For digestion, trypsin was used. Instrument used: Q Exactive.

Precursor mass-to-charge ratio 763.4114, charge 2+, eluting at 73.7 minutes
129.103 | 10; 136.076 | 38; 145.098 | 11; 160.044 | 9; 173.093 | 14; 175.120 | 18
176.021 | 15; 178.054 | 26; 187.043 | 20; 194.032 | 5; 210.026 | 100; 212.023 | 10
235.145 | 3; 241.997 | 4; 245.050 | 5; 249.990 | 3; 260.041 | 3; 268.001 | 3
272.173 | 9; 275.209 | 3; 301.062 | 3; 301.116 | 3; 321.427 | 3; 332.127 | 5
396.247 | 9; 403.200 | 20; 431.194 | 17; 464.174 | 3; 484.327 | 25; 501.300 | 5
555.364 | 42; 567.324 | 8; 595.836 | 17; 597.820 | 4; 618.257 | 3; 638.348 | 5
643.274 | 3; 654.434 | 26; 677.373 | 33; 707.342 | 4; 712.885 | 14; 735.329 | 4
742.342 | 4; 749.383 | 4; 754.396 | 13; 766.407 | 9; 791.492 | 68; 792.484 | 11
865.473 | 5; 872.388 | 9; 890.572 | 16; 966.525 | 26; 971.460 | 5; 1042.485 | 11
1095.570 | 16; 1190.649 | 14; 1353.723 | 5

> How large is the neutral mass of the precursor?
Subtract 1.00728 from the m/z and multiply the result by 2: 1524.808 Da.

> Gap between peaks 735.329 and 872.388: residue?
Between the peaks lies a gap of 137.059, matching histidine (H), for which the residue mass is 137.059.

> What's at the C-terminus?
R, that is, arginine.

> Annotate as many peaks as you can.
{"175.120": "y1+ +R", "484.327": "y4+ +PVL", "555.364": "y5+ +A", "654.434": "y6+ +V", "791.492": "y7+ +H", "396.247": "y7++", "890.572": "y8+ +V", "567.324": "y10++ +DQ", "1190.649": "y11+ +G", "595.836": "y11++", "1353.723": "y12+ +Y", "677.373": "y12++", "712.885": "y13++ +A", "173.093": "b2+ +TA", "735.329": "b7+", "872.388": "b8+ +H", "971.460": "b9+ +V", "1042.485": "b10+ +A", "501.300": "y9-NH3++", "618.257": "b6-H2O+", "145.098": "a2+", "754.396": "precursor-H2O++", "301.116": "int(GDQ)", "136.076": "imm. Y"}

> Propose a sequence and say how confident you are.
TAYGDQVHVAPVLR
Estimated confidence: 99%

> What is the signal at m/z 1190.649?
m/z 1190.649 is assigned as y11+, that is, the last 11 residues (GDQVHVAPVLR), charge 1+.

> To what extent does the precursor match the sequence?
The computed m/z is 763.4097; the error is therefore +2.2 ppm.

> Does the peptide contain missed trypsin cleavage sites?
Zero missed sites.

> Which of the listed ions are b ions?
b2, b7, b8, b9 and b10.